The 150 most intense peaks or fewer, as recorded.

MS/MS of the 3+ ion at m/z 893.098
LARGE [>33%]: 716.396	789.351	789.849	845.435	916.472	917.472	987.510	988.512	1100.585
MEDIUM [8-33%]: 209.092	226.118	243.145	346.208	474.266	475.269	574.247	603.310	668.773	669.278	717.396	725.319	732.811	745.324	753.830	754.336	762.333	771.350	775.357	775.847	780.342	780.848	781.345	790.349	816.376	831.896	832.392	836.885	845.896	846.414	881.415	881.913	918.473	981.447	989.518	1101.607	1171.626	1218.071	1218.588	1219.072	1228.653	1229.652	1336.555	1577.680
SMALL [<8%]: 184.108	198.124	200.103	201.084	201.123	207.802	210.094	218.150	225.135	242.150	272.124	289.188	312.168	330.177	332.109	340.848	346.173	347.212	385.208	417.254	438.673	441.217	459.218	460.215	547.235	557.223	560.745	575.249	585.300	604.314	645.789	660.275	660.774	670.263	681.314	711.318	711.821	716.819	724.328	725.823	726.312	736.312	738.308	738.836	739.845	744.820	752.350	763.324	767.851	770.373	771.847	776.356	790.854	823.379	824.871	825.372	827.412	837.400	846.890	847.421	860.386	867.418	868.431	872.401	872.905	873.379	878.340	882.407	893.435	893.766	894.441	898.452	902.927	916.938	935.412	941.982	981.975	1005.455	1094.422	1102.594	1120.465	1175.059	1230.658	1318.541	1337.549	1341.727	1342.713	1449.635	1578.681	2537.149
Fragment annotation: 218.15 -> y2 +AK, 289.19 -> y3 +A, 346.21 -> y4 +G, 474.27 -> y6 +GA, 603.31 -> y7 +E, 716.40 -> y8 +I, 845.44 -> y9 +E, 916.47 -> y10 +A, 987.51 -> y11 +A, 1100.59 -> y12 +L, 1171.63 -> y13 +A, 1228.65 -> y14 +G, 1341.73 -> y15 +L, 1218.07 -> y25^2+, 243.15 -> b2 +NK, 330.18 -> b3 +S, 459.22 -> b4 +E, 574.25 -> b5 +D, 762.33 -> b7 +ST, 1005.46 -> b9 +KD, 1120.47 -> b10 +D, 560.75 -> b10^2+, 1336.56 -> b12 +TD, 668.77 -> b12^2+, 1449.64 -> b13 +L, 725.32 -> b13^2+, 753.83 -> b14^2+ +G, 1577.68 -> b15 +A, 789.35 -> b15^2+, 845.90 -> b16^2+ +L, 881.42 -> b17^2+ +A, 916.94 -> b18^2+ +A, 981.45 -> b19^2+ +E, 201.12 -> y2-17, 585.30 -> y7-18, 827.41 -> y9-18, 898.45 -> y10-18, 225.14 -> b2-18, 226.12 -> b2-17, 312.17 -> b3-18, 557.22 -> b5-17, 872.40 -> b8-18, 1318.54 -> b12-18, 660.28 -> b12-17^2+, 744.82 -> b14-18^2+, 745.32 -> b14-17^2+, 780.34 -> b15-18^2+, 836.89 -> b16-18^2+, 872.91 -> b17-17^2+, 200.10 -> int(AGA), 242.15 -> int(LGA), 272.12 -> int(AAE), 332.11 -> int(SED), 385.21 -> int(LAAE), 347.21 -> y4 13C, 475.27 -> y6 13C, 575.25 -> b5 13C, 604.31 -> y7 13C, 660.77 -> b12-17^2+ 13C, 669.28 -> b12^2+ 13C, 717.40 -> y8 13C, 725.82 -> b13^2+ 13C, 754.34 -> b14^2+ 13C, 780.85 -> b15-18^2+ 13C, 781.35 -> b15-18^2+ 13C2, 789.85 -> b15^2+ 13C, 790.35 -> b15^2+ 13C2, 790.85 -> b15^2+ 13C3, 881.91 -> b17^2+ 13C, 882.41 -> b17^2+ 13C2, 917.47 -> y10 13C, 918.47 -> y10 13C2, 988.51 -> y11 13C, 989.52 -> y11 13C2, 1229.65 -> y14 13C, 1230.66 -> y14 13C2, 1337.55 -> b12 13C, 1578.68 -> b15 13C
Sequence: NKSEDSTKDDTDLGALAAEIEGAGAAK [0.99]
PTMs: none; Chemical formula: C109H181N31O47; Share of listed intensity explained: 72%; Bond coverage: 20 of 26; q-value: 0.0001; Taxon: Mus musculus; Stretches of unproven order: N1-K2, S6-T7, K8-D9, T11-D12, G22-A23, A26-K27

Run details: The sample was sourced from Mus musculus. Proximity labelling study identifying proteins near mitofusin 2: biotinylated proteins from mouse B16F10 melanoma cells stably expressing TurboID-MFN2 were enriched on streptavidin beads and analysed by proteomics. Experimental condition: strain: B16F10; material: cells; genotype: stable expression of TurboID-MFN2; extract: streptavidin pull-down of biotinylated proteins. Protein cleavage by trypsin. The instrument in this experiment was Q Exactive; ions were fragmented by HCD.